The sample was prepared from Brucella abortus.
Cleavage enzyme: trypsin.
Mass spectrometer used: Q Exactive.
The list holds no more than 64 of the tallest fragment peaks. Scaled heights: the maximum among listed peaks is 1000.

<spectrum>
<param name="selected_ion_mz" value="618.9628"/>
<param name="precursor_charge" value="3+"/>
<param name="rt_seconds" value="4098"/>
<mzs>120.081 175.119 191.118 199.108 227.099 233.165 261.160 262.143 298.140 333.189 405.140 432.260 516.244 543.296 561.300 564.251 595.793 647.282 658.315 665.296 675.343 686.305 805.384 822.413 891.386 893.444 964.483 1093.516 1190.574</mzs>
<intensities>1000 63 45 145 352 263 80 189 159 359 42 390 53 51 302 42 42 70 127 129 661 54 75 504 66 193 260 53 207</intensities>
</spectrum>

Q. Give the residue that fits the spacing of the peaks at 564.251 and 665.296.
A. Gap of 101.045 observed, consistent with residue mass 101.048 for threonine (T).

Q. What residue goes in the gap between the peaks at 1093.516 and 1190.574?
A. The residue matching the gap of 97.058 is proline (P), residue mass 97.053.

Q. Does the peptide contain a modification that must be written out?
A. Modifications to report: none.

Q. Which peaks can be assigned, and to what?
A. 175.119 (y1 +R) | 333.189 (y3 +AS) | 432.260 (y4 +V) | 561.300 (y5 +E) | 675.343 (y6 +N) | 822.413 (y7 +F) | 893.444 (y8 +A) | 964.483 (y9 +A) | 1093.516 (y10 +E) | 1190.574 (y11 +P) | 595.793 (y11^2) | 261.160 (b2 +FL) | 564.251 (b5 +DGM) | 665.296 (b6 +T) | 891.386 (b8 +PE) | 543.296 (y5-H2O) | 658.315 (y6-NH3) | 805.384 (y7-NH3) | 647.282 (b6-H2O) | 233.165 (a2) | 199.108 (internal-TP) | 298.140 (internal-PEA) | 516.244 (internal-PEAAF) | 120.081 (F immonium)

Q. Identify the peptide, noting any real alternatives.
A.
- FLDGMTPEAAFNEVASR [0.99]

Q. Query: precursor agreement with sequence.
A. With a calculated m/z of 618.9612, the error comes to +2.6 ppm.